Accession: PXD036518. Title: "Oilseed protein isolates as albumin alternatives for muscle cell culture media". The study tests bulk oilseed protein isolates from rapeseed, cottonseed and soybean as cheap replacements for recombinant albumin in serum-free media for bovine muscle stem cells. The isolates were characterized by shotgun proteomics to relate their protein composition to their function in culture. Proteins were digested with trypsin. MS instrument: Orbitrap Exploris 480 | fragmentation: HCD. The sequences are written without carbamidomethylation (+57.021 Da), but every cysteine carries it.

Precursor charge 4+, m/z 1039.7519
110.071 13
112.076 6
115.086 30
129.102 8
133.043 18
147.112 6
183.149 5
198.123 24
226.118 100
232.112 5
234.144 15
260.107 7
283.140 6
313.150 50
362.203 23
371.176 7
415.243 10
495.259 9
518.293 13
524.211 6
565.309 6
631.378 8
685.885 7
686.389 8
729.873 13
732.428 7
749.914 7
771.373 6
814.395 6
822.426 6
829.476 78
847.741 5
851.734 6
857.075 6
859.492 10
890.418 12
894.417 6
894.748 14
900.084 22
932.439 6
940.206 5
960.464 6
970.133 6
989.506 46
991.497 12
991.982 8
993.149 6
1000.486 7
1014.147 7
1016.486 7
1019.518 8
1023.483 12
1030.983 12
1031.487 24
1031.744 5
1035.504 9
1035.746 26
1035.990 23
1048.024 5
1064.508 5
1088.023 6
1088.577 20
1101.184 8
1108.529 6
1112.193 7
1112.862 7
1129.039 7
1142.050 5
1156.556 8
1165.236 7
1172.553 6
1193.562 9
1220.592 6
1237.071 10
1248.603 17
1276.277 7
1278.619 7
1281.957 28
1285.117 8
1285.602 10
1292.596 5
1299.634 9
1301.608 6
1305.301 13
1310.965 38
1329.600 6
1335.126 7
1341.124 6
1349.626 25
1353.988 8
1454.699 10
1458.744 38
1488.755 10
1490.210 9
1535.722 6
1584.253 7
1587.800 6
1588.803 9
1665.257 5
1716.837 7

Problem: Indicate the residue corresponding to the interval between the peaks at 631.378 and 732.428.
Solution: The interval measures 101.050 and matches threonine (T), residue mass 101.048.

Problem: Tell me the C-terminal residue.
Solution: The residue is lysine (K).

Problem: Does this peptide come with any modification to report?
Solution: Yes, the peptide has formylation on K31.

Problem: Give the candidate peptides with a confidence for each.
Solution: PQSPQQRPPLLQQCCNELHQEEPLCVCPTLK(fo)GASK (0.90)

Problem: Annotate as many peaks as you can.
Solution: 110.07 (imm(H)), 129.10 (y1-H2O), 133.04 (imm(C(cam))), 147.11 (y1), 198.12 (a2), 226.12 (b2), 232.11 (int CV-CO), 234.14 (y2), 260.11 (int CV), 313.15 (b3), 362.20 (y4), 371.18 (int PLC), 415.24 (y8^2), 495.26 (y9^2), 518.29 (y5), 524.21 (int HQEE), 565.31 (b10^2), 631.38 (y6), 685.89 (b12^2), 686.39 (b12^2 iso1), 729.87 (y13^2), 732.43 (y7), 749.91 (b13^2), 771.37 (b19^3), 822.43 (b7), 829.48 (y8), 857.08 (b21^3), 900.08 (b22^3), 932.44 (b23^3), 970.13 (b24^3), 989.51 (y9), 991.50 (y17^2), 1023.48 (b25^3), 1031.49 (b17^2), 1035.50 (precursor-NH3^4), 1035.75 (precursor-NH3^4 iso1), 1035.99 (precursor-NH3^4 iso2), 1048.02 (y18^2), 1088.02 (b18^2), 1088.58 (y10), 1112.19 (y28^3), 1156.56 (b19^2), 1220.59 (b20^2), 1248.60 (y11), 1281.96 (y32^3), 1285.12 (b21^2), 1310.97 (y33^3), 1329.60 (y22^2), 1341.12 (b22-NH3^2), 1349.63 (b22^2), 1454.70 (b24^2), 1458.74 (y13), 1584.25 (b26^2), 1587.80 (y14), 1588.80 (y14 iso1), 1716.84 (y15)